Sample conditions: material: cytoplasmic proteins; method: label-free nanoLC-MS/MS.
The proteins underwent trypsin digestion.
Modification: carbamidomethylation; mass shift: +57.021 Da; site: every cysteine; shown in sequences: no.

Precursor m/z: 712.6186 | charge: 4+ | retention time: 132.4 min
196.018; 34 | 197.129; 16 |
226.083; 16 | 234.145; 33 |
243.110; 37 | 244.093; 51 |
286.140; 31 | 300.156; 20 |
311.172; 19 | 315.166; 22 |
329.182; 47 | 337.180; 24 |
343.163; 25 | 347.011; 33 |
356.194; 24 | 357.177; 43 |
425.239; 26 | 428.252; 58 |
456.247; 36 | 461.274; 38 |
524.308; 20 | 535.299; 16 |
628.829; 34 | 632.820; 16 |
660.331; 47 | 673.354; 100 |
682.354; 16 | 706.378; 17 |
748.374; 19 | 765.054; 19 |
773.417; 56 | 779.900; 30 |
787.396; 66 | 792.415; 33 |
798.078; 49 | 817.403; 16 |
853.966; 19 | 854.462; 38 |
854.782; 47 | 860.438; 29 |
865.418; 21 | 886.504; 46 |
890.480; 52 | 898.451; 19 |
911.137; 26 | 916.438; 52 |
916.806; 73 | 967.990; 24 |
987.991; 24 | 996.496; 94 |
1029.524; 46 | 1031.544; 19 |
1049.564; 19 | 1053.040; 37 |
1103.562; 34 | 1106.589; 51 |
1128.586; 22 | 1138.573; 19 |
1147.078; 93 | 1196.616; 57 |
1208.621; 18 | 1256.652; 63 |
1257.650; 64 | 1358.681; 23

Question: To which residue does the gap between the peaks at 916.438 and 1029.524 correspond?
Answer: The observed gap, 113.086, agrees with the residue mass of leucine or isoleucine (L/I), 113.084.

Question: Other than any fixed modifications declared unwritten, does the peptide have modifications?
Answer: None.

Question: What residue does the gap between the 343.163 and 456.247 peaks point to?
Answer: The residue matching the gap of 113.084 is leucine or isoleucine (L/I), residue mass 113.084.

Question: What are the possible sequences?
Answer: VGEGIVSTIGSSKHHTEVLENPDNISK
Certainty: 99%

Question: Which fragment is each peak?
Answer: y6 = 673.354, y18^2 = 996.496, y21^2 = 1147.078, y26^3 = 916.806, y7 = 787.396, a5 = 428.252, y22^2 = 1196.616, y8 = 916.438, internal EN = 244.093, y22^3 = 798.078, y24^3 = 854.782, y9 = 1029.524, internal LEN = 357.177, y4 = 461.274, y19^2 = 1053.040, b5 = 456.247, y20^2 = 1103.562, y2 = 234.145, b3 = 286.140, b17^2 = 860.438, b4 = 343.163, y6^2 = 337.180, y17^2 = 967.990, y18-NH3^2 = 987.991, y12 = 1358.681, y10 = 1128.586, a4 = 315.166, internal EGI = 300.156, y21^3 = 765.054, y13^2 = 748.374, y21-NH3^2 = 1138.573, internal EN-H2O = 226.083